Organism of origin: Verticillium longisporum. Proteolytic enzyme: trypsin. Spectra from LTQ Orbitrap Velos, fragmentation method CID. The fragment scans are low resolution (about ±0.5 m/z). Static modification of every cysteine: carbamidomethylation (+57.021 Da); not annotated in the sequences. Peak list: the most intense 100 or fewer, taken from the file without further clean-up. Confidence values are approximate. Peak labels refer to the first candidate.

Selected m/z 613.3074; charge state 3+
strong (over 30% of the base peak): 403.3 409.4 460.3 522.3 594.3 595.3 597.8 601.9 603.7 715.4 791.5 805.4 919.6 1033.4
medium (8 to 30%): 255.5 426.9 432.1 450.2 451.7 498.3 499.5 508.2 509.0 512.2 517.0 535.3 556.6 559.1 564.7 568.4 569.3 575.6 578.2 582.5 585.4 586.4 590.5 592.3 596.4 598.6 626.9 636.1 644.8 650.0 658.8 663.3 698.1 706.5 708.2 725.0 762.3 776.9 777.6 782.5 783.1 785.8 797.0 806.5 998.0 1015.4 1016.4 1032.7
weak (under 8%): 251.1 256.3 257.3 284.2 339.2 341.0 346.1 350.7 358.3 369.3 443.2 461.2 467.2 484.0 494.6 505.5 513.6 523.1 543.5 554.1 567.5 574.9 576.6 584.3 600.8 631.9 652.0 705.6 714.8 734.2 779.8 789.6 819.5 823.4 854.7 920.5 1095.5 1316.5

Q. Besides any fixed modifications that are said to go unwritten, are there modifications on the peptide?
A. Yes, the following: oxidation on M6.

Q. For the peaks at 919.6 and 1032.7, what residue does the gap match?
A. Between the peaks lies a gap of 113.1, matching leucine or isoleucine (L/I), for which the residue mass is 113.1.

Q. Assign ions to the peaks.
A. 409.4 [y3], 522.3 [y4], 708.2 [y5], 805.4 [y6], 919.6 [y7], 1032.7 [y8], 517.0 [y8^2+], 590.5 [y9^2+], 791.5 [y13^2+], 460.3 [b9^2+], 1033.4 [b10], 1316.5 [b12], 658.8 [b12^2+], 715.4 [b13^2+], 797.0 [b14^2+], 782.5 [y13-18^2+], 584.3 [b6-18], 706.5 [b13-18^2+], 823.4 [b15-18^2+], 403.3 [y6^2+ or b8^2+], 1015.4 [b10-18 or y8-17], 523.1 [y4 iso1], 920.5 [y7 iso1]

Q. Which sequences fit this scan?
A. AGQPTM[+15.9949]GFLNPWLYAR, very strong, 99%